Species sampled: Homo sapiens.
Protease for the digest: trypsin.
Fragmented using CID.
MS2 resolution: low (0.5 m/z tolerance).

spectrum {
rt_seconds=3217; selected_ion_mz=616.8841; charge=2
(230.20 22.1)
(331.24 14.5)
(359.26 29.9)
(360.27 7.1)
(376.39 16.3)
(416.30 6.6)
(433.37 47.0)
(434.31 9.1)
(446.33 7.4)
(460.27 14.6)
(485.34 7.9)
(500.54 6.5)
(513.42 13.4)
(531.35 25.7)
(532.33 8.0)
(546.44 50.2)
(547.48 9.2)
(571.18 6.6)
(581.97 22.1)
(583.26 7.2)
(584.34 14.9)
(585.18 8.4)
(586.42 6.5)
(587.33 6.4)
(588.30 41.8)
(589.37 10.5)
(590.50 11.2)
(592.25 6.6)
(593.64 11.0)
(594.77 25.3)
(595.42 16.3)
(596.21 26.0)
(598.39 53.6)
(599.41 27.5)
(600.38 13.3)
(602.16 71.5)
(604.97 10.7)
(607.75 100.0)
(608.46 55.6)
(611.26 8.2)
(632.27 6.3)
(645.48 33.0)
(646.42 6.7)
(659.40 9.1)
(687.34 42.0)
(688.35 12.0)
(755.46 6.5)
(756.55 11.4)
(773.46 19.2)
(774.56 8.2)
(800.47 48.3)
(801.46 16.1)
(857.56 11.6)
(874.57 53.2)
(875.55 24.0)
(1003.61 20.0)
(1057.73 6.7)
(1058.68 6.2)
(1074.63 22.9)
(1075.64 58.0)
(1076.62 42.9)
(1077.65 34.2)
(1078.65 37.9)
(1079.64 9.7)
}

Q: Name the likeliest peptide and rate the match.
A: {"[+229.1629]-ETQVLGK[+229.1629]": 0.99}

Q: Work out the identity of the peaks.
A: 607.75 prec-H2O²⁺, 874.57 y6, 546.44 y3, 800.47 b5, 433.37 y2, 687.34 b4, 588.30 b3, 645.48 y4, 359.26 b1, 875.55 y6 isotope, 773.46 y5, 376.39 y1, 801.46 b5 isotope, 460.27 b2, 331.24 a1, 688.35 b4 isotope, 857.56 b6, 589.37 b3 isotope, 547.48 y3 isotope, 434.31 y2 isotope, 659.40 a4, 774.56 y5 isotope, 360.27 b1 isotope, 646.42 y4 isotope, 571.18 b3-NH3, 416.30 y2-NH3, 755.46 y5-H2O

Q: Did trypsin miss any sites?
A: No site was missed.

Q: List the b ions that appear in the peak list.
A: b1, b2, b3, b4, b5 and b6.